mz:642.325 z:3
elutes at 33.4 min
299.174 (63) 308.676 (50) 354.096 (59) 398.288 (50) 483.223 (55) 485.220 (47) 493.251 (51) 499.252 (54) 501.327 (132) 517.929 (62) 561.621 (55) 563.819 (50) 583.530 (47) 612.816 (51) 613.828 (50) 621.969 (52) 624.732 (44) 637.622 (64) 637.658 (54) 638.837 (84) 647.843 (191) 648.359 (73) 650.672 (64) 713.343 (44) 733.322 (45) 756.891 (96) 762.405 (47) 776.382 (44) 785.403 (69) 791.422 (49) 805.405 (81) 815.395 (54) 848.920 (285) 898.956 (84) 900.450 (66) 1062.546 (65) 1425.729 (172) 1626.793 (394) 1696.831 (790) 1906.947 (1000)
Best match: QVAGGSMATTLEYDGLRR (prob. 0.90)
Modifications: none
Molecular formula: C80H133N25O28S
Monoisotopic mass: 1923.9473 Da
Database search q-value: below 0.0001
From protein: Membrane-bound aldehyde dehydrogenase, large subunit (CCNA_02352, A0A0H3CA84)
Species: Caulobacter vibrioides
Ion assignments: 299.174 (b3) | 308.676 (y5++) | 483.223 (b6-NH3) | 501.327 (y4) | 638.837 (y11-H2O++) | 647.843 (y11++) | 756.891 (y13++) | 762.405 (y6-NH3) | 776.382 (y14-H2O++) | 785.403 (y14++) | 805.405 (y15-NH3++) | 898.956 (y17++) | 1425.729 (y12) | 1626.793 (y15)

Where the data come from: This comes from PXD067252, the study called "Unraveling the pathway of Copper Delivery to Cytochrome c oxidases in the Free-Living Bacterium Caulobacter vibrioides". Taxonomy: Caulobacter vibrioides NA1000. Sample details: strain: NA1000; material: whole cells. Protease: trypsin. Which instrument? timsTOF Pro.